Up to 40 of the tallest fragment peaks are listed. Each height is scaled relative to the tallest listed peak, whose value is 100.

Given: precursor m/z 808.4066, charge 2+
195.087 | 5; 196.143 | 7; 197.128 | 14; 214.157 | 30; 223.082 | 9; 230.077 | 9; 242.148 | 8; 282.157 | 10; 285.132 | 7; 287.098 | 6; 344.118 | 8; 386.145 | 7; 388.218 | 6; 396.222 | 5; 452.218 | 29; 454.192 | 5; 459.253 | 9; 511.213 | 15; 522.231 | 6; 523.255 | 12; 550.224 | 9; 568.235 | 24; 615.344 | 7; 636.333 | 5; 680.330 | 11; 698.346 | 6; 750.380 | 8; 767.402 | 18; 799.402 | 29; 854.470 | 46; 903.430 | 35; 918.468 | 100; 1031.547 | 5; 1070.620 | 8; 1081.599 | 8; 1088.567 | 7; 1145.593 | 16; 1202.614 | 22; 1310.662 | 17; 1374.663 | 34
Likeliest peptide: QIGGDGGLPANLAGM(+15.99)TK [99%]
Modified residues: oxidation on M15; Error: -3.0 ppm; Protein match: ESP1 (AXX17_At1g68120, A0A178W8Y4); Position in protein: 5-21; Stretches of unproven order: Q1-I2, G3-D5, P9-A10, G14-K17
Peak labels: y4 452.22; y5 523.26; y6 636.33; y7 750.38; y9 918.47; y10 1031.55; y11 1088.57; y12 1145.59; y15 1374.66; b2 242.15; b8 698.35; y4-CH4SO 388.22; y5-CH4SO 459.25; y9-CH4SO 854.47; y12-CH4SO 1081.60; y15-CH4SO 1310.66; b5-NH3 454.19; b6-NH3 511.21; b7-NH3 568.24; b8-H2O 680.33; a2 214.16; parent-H2O^2 799.40; int(GGD) 230.08; int(GGDG) 287.10; int(LPAN) 396.22

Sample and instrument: The sample was sourced from Arabidopsis thaliana. Protease for the digest: trypsin.